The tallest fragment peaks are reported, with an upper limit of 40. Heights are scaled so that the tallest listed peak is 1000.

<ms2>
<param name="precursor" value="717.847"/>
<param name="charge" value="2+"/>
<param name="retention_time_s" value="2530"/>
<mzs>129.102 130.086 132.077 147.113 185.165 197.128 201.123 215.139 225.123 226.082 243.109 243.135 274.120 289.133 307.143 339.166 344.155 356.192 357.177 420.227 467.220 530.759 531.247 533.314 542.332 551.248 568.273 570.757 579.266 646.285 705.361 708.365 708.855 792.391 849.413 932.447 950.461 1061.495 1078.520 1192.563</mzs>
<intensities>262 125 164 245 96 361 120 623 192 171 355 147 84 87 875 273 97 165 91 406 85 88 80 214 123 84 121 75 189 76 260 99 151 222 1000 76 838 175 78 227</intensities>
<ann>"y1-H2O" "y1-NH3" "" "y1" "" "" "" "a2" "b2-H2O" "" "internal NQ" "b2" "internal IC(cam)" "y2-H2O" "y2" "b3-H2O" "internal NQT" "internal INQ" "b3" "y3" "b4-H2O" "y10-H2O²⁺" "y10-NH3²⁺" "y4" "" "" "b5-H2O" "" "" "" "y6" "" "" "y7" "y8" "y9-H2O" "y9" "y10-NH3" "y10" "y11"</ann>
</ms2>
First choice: EINQTGSGDIIC(cam)K
Probability: 0.99
Other contenders: n/a
PTMs: carbamidomethylation on C12 | Chemical formula: C58H99N17O23S | Monoisotopic mass: 1433.6820 Da | Protein's organism: Segatella baroniae | Neutral mass: 1433.679 Da

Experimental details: organism=Segatella baroniae B14. Sample conditions: strain: B14; material: cells; medium: M2-B. Proteolysis was carried out with trypsin. Spectra were acquired by HCD fragmentation; the instrument was Q Exactive HF.